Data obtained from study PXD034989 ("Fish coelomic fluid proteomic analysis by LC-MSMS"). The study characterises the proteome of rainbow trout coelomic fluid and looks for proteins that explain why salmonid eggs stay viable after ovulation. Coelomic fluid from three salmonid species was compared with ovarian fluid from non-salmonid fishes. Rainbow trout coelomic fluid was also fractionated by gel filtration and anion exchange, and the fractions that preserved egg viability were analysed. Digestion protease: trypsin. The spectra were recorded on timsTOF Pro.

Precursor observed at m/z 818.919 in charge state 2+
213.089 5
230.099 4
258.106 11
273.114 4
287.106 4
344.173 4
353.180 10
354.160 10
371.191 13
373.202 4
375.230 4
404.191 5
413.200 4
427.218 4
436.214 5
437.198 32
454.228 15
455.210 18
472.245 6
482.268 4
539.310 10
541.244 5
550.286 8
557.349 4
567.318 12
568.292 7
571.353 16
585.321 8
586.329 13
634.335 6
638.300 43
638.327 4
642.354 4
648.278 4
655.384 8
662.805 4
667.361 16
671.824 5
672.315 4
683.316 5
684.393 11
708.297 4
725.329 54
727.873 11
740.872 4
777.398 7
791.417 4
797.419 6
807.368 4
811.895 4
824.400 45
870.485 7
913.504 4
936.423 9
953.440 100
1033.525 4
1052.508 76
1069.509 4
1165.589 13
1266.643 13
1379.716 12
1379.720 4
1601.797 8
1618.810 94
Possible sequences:
- QELTLVEVSPHNDR (99%)
Formula: C69H113N21O25
Monoisotopic mass: 1635.8216 Da
Matched intensity: 61%
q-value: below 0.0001
Residues the ladder does not order: Q1-E2, N12-R14
Fragment annotation:
213.089 5 unassigned
230.099 4 unassigned
258.106 11 b2
273.114 4 y2-NH3
287.106 4 unassigned
344.173 4 unassigned
353.180 10 b3-H2O
354.160 10 b3-NH3
371.191 13 b3
373.202 4 unassigned
375.230 4 unassigned
404.191 5 y3
413.200 4 EVSP internal
427.218 4 unassigned
436.214 5 unassigned
437.198 32 unassigned
454.228 15 b4-H2O
455.210 18 b4-NH3
472.245 6 b4
482.268 4 unassigned
539.310 10 unassigned
541.244 5 y4
550.286 8 unassigned
557.349 4 unassigned
567.318 12 b5-H2O
568.292 7 b5-NH3
571.353 16 unassigned
585.321 8 b5
586.329 13 unassigned
634.335 6 unassigned
638.300 43 y5
638.327 4 unassigned
642.354 4 unassigned
648.278 4 unassigned
655.384 8 unassigned
662.805 4 unassigned
667.361 16 b6-NH3
671.824 5 unassigned
672.315 4 unassigned
683.316 5 unassigned
684.393 11 b6
708.297 4 y6-NH3
725.329 54 y6
727.873 11 unassigned
740.872 4 unassigned
777.398 7 unassigned
791.417 4 unassigned
797.419 6 unassigned
807.368 4 y7-NH3
811.895 4 unassigned
824.400 45 y7
870.485 7 unassigned
913.504 4 unassigned
936.423 9 y8-NH3
953.440 100 y8
1033.525 4 unassigned
1052.508 76 y9
1069.509 4 unassigned
1165.589 13 y10
1266.643 13 y11
1379.716 12 unassigned
1379.720 4 y12
1601.797 8 unassigned
1618.810 94 unassigned